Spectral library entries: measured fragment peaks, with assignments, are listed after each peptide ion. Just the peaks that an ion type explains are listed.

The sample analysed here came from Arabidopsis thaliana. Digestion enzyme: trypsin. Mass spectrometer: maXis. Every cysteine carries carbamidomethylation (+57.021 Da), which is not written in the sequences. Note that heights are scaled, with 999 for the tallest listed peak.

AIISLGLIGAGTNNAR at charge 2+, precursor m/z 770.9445
298.214	57	b3
355.234	37	LIGA internal
357.250	23	a4
367.234	248	b4-H2O
371.229	63	ISLG internal
385.243	118	b4
470.334	17	a5
474.243	29	y4
480.317	59	b5-H2O
498.327	35	b5
527.353	52	a6
537.340	235	b6-H2O
555.350	200	b6
575.290	79	y5
632.311	310	y6
640.438	51	a7
650.423	107	b7-H2O
668.432	156	b7
703.348	202	y7
760.370	999	y8
761.940	28	p-H2O(2+)
781.517	37	b8
855.450	19	y9-H2O
873.454	582	y9
986.538	190	y10
1043.560	716	y11
1156.645	116	y12
1243.674	215	y13
1356.754	51	y14
ID confidence: firm